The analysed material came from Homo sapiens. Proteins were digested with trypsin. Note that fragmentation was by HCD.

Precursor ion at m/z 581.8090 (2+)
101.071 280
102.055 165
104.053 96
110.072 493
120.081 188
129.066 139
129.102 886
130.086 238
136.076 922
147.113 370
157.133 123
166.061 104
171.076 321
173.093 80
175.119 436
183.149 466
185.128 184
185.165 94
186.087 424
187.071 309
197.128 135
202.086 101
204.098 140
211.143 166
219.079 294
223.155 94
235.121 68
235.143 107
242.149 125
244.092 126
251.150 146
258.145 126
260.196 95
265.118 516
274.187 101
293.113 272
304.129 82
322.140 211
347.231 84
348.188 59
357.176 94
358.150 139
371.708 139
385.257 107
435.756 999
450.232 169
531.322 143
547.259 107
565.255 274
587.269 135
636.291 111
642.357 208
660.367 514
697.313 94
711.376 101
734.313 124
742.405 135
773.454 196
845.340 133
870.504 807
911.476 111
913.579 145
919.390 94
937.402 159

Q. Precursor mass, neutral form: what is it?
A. Applying (m/z − 1.00728) × 2 yields 1161.603 Da.

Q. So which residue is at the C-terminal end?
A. It is lysine (K).

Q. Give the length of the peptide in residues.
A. It has 9 residues.

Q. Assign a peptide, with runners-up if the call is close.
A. YEPIEEVRK
Reliability: firm

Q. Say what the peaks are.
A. y1 at 147.11, y4 at 531.32, y5 at 660.37, y6 at 773.45, y7 at 870.50, y7(2+) at 435.76, b2 at 293.11, y1-H2O at 129.10, y1-NH3 at 130.09, y3-NH3 at 385.26, y5-H2O at 642.36, a2 at 265.12, immonium E at 102.06, immonium Y at 136.08

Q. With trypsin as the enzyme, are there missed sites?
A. Yes, 1: after R8.

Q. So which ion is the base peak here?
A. m/z 435.756 is identified as y7(2+), representing the last 7 residues (PIEEVRK), charge 2+.

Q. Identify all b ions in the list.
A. b2.

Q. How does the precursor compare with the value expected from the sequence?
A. Error +0.4 ppm vs. calculated m/z 581.8088.